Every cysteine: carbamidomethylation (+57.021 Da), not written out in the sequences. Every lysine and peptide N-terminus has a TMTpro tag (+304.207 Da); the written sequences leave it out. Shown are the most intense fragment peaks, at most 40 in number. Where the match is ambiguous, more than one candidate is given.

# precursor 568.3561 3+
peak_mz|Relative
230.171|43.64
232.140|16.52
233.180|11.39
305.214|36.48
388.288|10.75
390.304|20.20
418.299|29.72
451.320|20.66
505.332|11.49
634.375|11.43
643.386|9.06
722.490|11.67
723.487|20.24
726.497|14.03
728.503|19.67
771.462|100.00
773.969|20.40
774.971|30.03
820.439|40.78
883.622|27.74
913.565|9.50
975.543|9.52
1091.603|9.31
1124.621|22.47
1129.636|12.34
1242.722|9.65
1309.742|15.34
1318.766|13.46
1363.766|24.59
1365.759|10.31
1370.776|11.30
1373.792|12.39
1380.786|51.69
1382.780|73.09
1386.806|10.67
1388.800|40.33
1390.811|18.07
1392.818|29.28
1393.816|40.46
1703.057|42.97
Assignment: ISEADKK
Chance of being right: 99%
Mods: only the fixed ones | Elemental formula: C57[13C]21H134N12[15N]6O22 | Calculated monoisotopic mass: 1702.0447 Da | Backbone bonds with an ion: 5 of 6 | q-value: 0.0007 | Species: Homo sapiens | Observed mass: 1702.046 Da
Fragment ions: 1703.057: prec | 820.439: b5 | 305.214: tag ion | 418.299: b1 | 883.622: y2 | 451.320: y1 | 390.304: a1 | 505.332: b2 | 634.375: b3 | 643.386: y6^2

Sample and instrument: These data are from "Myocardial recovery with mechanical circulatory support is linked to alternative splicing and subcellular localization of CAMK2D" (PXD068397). The biological material was derived from Homo sapiens. Proteins were cut into peptides with trypsin. Source instrument: Q Exactive HF-X. These are deconvoluted peaks, so an ion of higher charge, the precursor included, can appear at its 1+ m/z.